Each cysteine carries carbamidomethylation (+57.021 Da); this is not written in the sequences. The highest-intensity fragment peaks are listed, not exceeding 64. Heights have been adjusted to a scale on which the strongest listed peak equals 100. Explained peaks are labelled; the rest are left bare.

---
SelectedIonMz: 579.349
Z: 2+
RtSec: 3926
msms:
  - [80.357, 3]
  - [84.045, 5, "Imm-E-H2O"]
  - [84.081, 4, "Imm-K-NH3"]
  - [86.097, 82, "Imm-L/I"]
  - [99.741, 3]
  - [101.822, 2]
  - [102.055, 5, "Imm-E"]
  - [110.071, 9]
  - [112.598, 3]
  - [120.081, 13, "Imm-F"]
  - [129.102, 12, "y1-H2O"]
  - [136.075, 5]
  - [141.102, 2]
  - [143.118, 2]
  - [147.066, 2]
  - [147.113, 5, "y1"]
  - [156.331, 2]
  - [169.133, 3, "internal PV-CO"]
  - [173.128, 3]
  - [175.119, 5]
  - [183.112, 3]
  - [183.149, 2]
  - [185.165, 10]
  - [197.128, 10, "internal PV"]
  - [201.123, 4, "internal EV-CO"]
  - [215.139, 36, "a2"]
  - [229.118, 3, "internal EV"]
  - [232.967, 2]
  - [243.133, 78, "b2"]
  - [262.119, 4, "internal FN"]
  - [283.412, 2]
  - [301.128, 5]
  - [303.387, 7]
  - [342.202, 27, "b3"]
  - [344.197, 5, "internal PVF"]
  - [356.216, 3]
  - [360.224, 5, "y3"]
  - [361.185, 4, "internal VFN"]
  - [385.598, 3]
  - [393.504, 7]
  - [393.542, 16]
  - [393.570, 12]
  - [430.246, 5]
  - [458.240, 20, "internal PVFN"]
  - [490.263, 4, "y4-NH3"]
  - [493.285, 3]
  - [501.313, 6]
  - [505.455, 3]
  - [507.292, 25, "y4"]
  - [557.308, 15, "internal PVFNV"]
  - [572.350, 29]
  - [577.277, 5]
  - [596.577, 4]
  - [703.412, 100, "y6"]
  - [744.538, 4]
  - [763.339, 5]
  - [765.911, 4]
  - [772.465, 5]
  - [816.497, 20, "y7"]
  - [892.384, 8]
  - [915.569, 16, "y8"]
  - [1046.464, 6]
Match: LEVLPVFNVK (high, 99%)
Formula: C56H92N12O14; Calculated mass: 1156.6856 Da; Share of listed intensity explained: 71%; Bonds covered: 6 of 9; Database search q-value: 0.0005; Protein match: Putative mannose-1-phosphate guanyltransferase (G4V8W3); Species: Schistosoma mansoni; Neutral mass: 1156.683 Da; Order taken from the database: L1-E2, P5-V6, N8-V9
Likely co-fragmented peptide: HYYLADEATVAAAIAR/3 at m/z 578.96, with y1 (175.12), b2 (301.13), y5 (501.31), y6 (572.35), b4 (577.28), b6 (763.34), y8 (772.47), b7 (892.38)

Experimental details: Taxon: Schistosoma mansoni. Reanalysis of shotgun proteomics data from dissected esophageal fragments of adult Schistosoma mansoni worms, aimed at characterising esophageal gland proteins (such as MEG proteins) as potential vaccine antigens. The original design compared esophageal fragments with the posterior male body as a reference proteome. Sample conditions: material: esophageal fragment of adult worm; time: adult, 45 days after mouse infection. enzyme=trypsin. The experiment used Q Exactive HF as its mass spectrometer.